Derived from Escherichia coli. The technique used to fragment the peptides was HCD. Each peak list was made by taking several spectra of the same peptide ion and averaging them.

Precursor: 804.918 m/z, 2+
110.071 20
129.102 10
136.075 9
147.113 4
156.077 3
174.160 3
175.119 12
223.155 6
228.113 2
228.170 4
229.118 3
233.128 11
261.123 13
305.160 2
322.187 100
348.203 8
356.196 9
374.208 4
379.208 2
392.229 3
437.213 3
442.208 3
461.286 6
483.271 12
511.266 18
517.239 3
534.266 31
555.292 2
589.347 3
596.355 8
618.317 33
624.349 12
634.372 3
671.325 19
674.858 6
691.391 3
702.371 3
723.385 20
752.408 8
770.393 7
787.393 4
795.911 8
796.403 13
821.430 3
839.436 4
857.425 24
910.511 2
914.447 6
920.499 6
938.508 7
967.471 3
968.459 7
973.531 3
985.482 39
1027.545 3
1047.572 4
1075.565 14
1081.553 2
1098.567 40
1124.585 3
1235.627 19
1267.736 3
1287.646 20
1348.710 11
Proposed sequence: YPLHLQSVHPDFR (confidence 99%)
Modifications: none
Molecular formula: C75H109N21O19
Species: Escherichia coli
Order taken from the database: none
Fragment ions: H immonium = 110.071, Y immonium = 136.075, y1 = 175.119, a2 = 233.128, b2 = 261.123, y2-17 = 305.160, y2 = 322.187, PLH internal = 348.203, b3-18 = 356.196, b3 = 374.208, HLQ internal = 379.208, y3 = 437.213, PLHL internal = 461.286, a4 = 483.271, b4 = 511.266, y4-17 = 517.239, y4 = 534.266, PLHLQ internal = 589.347, a5 = 596.355, y10^2+ = 618.317, b5 = 624.349, y5 = 671.325, y11^2+ = 674.858, y12^2+ = 723.385, b6 = 752.408, y6 = 770.393, prec-18^2+ = 795.911, prec-17^2+ = 796.403, b7-18 = 821.430, b7 = 839.436, y7 = 857.425, a8 = 910.511, b8-18 = 920.499, b8 = 938.508, y8-18 = 967.471, y8-17 = 968.459, y8 = 985.482, a9 = 1047.572, b9 = 1075.565, y9 = 1098.567, y10 = 1235.627, b11 = 1287.646, y11 = 1348.710